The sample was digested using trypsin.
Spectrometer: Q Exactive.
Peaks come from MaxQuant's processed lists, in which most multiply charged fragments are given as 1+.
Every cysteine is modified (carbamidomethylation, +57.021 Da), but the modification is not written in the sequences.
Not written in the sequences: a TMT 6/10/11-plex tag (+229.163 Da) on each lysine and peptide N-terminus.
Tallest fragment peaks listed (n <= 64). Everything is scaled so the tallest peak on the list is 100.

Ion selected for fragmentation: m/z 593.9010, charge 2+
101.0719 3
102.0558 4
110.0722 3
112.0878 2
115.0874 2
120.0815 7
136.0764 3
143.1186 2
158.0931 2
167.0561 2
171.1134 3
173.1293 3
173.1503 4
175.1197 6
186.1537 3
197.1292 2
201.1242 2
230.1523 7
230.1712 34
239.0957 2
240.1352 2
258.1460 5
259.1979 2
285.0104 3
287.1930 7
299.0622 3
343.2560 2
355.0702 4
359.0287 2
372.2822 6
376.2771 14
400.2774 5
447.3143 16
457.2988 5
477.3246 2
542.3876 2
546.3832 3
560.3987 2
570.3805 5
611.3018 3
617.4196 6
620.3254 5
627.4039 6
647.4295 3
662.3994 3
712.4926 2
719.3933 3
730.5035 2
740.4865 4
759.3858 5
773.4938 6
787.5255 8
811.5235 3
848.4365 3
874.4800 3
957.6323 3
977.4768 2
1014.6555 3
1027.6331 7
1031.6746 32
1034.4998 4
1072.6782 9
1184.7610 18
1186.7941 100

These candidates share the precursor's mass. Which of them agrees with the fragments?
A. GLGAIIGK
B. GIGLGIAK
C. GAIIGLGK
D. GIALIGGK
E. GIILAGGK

The answer is B.

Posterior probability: 99%
Identified fragments:
  376.2771 y1 +K
  447.3143 y2 +A
  560.3987 y3 +I
  617.4196 y4 +G
  730.5035 y5 +L
  787.5255 y6 +G
  287.1930 b1 +G
  400.2774 b2 +I
  457.2988 b3 +G
  570.3805 b4 +L
  627.4039 b5 +G
  740.4865 b6 +I
  811.5235 b7 +A
  542.3876 y3-H2O
  259.1979 a1
  372.2822 a2
  712.4926 a6
  1186.7941 parent
  230.1712 whole tag